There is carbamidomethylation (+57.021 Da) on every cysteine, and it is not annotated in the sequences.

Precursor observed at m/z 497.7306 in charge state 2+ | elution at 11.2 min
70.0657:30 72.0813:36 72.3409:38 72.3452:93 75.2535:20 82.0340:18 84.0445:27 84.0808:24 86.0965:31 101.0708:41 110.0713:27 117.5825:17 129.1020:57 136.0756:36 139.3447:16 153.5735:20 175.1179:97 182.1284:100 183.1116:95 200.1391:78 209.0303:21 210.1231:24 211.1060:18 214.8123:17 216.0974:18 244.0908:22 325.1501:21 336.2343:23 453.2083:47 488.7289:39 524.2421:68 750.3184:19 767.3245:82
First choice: QVNEAYDR (confidence 99%)
Modifications: none | Calculated mass: 993.4516 Da | Precursor mass error: -4.9 ppm | Explained intensity: 51% | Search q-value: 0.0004 | Protein match: Alcohol dehydrogenase, NADP-dependent (adhC, A0A0K2GIJ3) | Protein positions: 322-329 | Residues whose order the peaks leave open: Q1-V2, N3-E4, Y6-D7
Ions assigned:
imm V	72.08
imm E-H2O	84.04
a1	101.07
imm Y	136.08
y1	175.12
a2	200.14
b2-H2O	210.12
b2-NH3	211.11
int. NE-CO	216.10
int. NE	244.09
b3-NH3	325.15
y3	453.21
p-H2O++	488.73
y4	524.24
y6-NH3	750.32
y6	767.32

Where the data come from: The sample derives from Nitrospira moscoviensis. Recorded for this sample: run type: fraction series; strain: M-1; genome: NZ_CP011801.1; material: cells; medium: NOB mineral salts medium with nitrite; setting: membrane bioreactor, steady state; extract: soluble protein fraction, high pH reversed-phase fractionated; fraction: high pH fraction 8. Digestion protease: trypsin. Acquisition instrument: Q Exactive.